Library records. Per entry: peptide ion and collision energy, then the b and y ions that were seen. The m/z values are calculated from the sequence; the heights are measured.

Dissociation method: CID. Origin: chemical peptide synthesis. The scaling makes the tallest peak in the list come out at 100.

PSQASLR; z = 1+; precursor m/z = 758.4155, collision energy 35
- 288.203 = 17 (y2)
- 313.151 = 80 (b3)
- 375.235 = 22 (y3)
- 384.188 = 100 (b4)
- 446.272 = 38 (y4)
- 471.220 = 52 (b5)
- 574.331 = 33 (y5)
- 584.304 = 85 (b6)
- 661.363 = 28 (y6)

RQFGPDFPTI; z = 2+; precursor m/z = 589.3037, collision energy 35
- 233.150 = 3 (y2)
- 285.167 = 4 (b2)
- 330.202 = 55 (y3)
- 424.706 = 5 (b7^2)
- 432.235 = 7 (b3)
- 473.233 = 19 (b8^2)
- 477.271 = 14 (y4)
- 489.257 = 7 (b4)
- 523.756 = 56 (b9^2)
- 689.350 = 5 (y6)
- 701.337 = 21 (b6)
- 746.372 = 5 (y7)
- 848.405 = 100 (b7)
- 893.440 = 5 (y8)
- 1046.505 = 6 (b9)

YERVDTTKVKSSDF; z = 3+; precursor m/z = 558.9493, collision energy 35
- 166.086 = 4 (y1)
- 281.113 = 3 (y2)
- 293.113 = 3 (b2)
- 332.158 = 3 (b5^2)
- 368.145 = 2 (y3)
- 382.682 = 1 (b6^2)
- 405.721 = 10 (y7^2)
- 433.206 = 6 (b7^2)
- 449.214 = 1 (b3)
- 455.177 = 5 (y4)
- 456.245 = 10 (y8^2)
- 497.254 = 4 (b8^2)
- 506.769 = 100 (y9^2)
- 546.788 = 34 (b9^2)
- 548.283 = 10 (b4)
- 583.272 = 15 (y5)
- 610.835 = 13 (b10^2)
- 654.351 = 4 (b11^2)
- 663.310 = 79 (b5)
- 682.341 = 49 (y6)
- 691.867 = 6 (y12^2)
- 697.867 = 13 (b12^2)
- 755.381 = 77 (b13^2)
- 756.389 = 17 (y13^2)
- 764.357 = 30 (b6)
- 810.436 = 13 (y7)
- 865.405 = 21 (b7)
- 911.483 = 2 (y8)
- 993.500 = 5 (b8)
- 1092.568 = 2 (b9)